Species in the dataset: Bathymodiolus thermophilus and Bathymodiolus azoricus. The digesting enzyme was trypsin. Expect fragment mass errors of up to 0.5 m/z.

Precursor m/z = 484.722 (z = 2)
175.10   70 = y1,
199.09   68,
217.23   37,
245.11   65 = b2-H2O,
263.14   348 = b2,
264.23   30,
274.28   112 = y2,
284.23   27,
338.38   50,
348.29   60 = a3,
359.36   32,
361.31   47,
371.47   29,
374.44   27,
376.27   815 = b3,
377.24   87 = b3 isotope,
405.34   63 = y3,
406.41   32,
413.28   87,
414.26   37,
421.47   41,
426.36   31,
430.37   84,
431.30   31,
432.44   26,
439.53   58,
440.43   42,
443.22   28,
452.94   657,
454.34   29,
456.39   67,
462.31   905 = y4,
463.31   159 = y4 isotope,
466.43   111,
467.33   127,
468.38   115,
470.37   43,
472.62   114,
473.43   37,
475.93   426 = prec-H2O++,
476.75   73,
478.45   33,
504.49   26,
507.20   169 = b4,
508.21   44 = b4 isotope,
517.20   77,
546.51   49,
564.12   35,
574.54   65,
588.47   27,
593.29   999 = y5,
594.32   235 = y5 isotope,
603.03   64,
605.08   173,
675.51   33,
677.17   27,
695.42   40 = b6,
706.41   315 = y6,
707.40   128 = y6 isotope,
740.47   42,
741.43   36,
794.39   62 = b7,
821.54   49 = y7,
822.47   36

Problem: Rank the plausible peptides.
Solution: M[Oxidation]DLMGMVR (prob. 99%)